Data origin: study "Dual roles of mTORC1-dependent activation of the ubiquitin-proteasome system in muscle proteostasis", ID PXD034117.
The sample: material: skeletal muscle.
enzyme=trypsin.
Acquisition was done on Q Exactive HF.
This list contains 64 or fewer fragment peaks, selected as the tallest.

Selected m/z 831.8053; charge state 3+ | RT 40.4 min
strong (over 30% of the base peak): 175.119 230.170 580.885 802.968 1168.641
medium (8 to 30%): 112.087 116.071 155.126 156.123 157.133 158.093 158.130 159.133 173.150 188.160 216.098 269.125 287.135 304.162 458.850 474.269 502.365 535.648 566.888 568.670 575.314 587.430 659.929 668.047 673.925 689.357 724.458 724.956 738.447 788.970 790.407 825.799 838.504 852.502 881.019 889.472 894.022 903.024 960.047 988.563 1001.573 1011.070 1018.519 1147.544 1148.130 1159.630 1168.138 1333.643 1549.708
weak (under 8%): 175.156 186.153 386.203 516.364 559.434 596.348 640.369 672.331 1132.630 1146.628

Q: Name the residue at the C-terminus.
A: Arginine, i.e. R.

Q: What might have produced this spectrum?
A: [TMT6plex]-K[TMT6plex]K[TMT6plex]SEWEEVTNTAVER (confidence 0.99)

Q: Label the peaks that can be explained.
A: 112.087 imm R-NH3, 158.093 y1-NH3, 175.119 y1, 216.098 TN internal, 230.170 cleaved tag, 287.135 y2-NH3, 304.162 y2, 386.203 y3-NH3, 474.269 y4, 516.364 b3^2, 559.434 a1, 575.314 y5, 580.885 b4^2, 587.430 b1, 672.331 y6-NH3, 673.925 b5^2, 689.357 y6, 738.447 b6^2, 790.407 y7, 802.968 b7^2, 825.799 precursor-H2O^3, 852.502 b8^2, 889.472 y8, 894.022 b9-H2O^2, 903.024 b9^2, 960.047 b10^2, 1001.573 b11-H2O^2, 1018.519 y9, 1333.643 y11, 1549.708 y13